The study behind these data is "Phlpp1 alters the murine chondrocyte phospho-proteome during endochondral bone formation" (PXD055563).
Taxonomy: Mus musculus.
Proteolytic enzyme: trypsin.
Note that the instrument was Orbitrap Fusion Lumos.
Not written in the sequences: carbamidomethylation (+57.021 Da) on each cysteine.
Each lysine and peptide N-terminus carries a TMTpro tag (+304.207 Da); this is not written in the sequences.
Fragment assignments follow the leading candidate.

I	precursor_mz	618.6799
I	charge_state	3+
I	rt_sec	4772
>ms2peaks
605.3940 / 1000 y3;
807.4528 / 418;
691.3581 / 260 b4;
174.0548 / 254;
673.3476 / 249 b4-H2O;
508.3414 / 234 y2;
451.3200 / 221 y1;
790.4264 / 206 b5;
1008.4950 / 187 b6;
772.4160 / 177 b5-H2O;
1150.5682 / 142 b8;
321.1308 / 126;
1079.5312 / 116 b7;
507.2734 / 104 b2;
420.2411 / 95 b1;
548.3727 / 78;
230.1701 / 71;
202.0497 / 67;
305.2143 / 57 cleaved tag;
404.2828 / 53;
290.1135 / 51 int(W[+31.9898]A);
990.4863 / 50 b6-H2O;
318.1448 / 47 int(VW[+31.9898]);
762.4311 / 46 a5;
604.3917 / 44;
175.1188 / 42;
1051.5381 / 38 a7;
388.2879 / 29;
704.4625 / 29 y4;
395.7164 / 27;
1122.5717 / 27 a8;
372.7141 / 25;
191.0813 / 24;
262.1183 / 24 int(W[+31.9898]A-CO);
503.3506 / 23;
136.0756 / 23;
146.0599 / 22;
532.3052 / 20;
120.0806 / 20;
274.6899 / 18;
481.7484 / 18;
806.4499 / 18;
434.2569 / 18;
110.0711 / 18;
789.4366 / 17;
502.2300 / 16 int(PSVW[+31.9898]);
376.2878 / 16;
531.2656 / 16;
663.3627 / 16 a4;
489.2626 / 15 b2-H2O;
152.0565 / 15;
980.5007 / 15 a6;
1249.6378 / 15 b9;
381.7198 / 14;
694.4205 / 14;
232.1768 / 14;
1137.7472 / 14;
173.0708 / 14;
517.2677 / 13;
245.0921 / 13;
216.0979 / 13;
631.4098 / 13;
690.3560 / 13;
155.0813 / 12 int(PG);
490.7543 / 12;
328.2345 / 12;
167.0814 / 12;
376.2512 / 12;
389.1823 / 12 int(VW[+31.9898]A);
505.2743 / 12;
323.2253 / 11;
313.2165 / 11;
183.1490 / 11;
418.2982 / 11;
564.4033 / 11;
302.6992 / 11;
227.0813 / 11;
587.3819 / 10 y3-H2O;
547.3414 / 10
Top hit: DSPSVW[+31.9898]AAVPGK
Est. probability: 90%
Mods: dioxidation on W6
Calculated monoisotopic mass: 1853.0180 Da
Explained intensity: 66%
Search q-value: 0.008
Source protein: Profilin-1 (Pfn1, P62962)
Residues: 27-38
Protein's organism: Mus musculus
Stretches of unproven order: P3-S4